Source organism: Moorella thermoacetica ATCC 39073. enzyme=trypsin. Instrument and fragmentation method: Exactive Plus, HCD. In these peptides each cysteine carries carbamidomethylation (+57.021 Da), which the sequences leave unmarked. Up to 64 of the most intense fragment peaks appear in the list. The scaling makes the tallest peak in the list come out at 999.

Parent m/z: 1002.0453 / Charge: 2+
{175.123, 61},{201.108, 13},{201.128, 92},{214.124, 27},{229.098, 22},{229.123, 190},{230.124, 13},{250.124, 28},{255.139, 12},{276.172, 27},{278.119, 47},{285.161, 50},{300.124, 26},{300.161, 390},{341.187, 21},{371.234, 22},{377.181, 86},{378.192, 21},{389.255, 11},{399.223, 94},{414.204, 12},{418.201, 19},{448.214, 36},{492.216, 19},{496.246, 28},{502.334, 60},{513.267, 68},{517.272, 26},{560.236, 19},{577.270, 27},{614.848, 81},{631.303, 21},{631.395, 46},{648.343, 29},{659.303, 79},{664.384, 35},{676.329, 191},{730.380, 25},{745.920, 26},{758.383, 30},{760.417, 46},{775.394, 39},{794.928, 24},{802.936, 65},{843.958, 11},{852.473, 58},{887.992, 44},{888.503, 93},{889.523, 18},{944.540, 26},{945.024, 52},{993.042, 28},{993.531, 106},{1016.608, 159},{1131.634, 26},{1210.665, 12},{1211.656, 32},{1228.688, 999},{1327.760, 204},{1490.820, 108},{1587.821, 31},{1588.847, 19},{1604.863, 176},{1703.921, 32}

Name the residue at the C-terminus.
Arginine (R).

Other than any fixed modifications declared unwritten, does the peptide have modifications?
None.

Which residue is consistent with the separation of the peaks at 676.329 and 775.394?
The difference is 99.065, which corresponds to valine (V), residue mass 99.068.

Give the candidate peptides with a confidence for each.
DLAVNYVPDKKEELITR - confident

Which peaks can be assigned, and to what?
ion	m/z
y3-H2O	371.234
int. VNY	377.181
y3	389.255
b4	399.223
b5-NH3	496.246
y4	502.334
b5	513.267
y10^2	614.848
b6-NH3	659.303
y11^2	664.384
b6	676.329
y12^2	745.920
b7-NH3	758.383
y6	760.417
b7	775.394
y13^2	802.936
y14-NH3^2	843.958
y14^2	852.473
y15^2	887.992
y7	888.503
y16^2	944.540
prec-H2O^2	993.042
prec-NH3^2	993.531
y8	1016.608
y9	1131.634
y10-H2O	1210.665
y10-NH3	1211.656
y10	1228.688
y11	1327.760
y12	1490.820
y13-NH3	1587.821
y13	1604.863
y14	1703.921

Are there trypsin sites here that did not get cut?
The chain stayed uncut after K10 and K11, which makes 2.

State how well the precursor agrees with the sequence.
The theoretical m/z is 1002.0440, which gives an error of +1.3 ppm.

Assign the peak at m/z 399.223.
The m/z 399.223 peak is b4, meaning the first 4 residues (DLAV), charge 1+.